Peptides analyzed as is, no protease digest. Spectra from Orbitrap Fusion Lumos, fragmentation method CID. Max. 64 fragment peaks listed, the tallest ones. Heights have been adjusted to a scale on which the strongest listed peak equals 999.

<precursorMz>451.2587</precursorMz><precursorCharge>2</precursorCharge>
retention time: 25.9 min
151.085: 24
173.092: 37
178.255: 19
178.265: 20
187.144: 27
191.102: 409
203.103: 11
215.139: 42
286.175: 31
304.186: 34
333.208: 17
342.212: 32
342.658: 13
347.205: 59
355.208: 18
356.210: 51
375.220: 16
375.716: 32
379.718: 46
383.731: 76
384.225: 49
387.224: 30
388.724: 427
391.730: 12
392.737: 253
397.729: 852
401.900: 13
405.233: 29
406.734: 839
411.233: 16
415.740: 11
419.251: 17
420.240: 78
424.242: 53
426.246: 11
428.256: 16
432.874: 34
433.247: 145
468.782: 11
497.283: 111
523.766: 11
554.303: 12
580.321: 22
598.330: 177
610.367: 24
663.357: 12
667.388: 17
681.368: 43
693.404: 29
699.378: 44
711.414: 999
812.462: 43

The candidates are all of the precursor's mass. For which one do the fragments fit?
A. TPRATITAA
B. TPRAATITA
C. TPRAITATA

B. The matched b and y ions number 5 for A, 11 for B and 7 for C.

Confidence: high
Peak assignments:
* 711.414 = b7
* 397.729 = b8-H2O++
* 406.734 = b8++
* 191.102 = y2
* 598.330 = b6
* 497.283 = b5
* 347.205 = b7-H2O++
* 356.210 = b7++
* 812.462 = b8
* 215.139 = int. TI
* 173.092 = y2-H2O
* 304.186 = y3
* 286.175 = y3-H2O
* 387.224 = y4-H2O
* 405.233 = y4
* 693.404 = b7-H2O
* 187.144 = int. TI-CO
* 610.367 = int. PRAATI
* 580.321 = b6-H2O
* 355.208 = b3
* 391.730 = y8-H2O++
* 426.246 = b4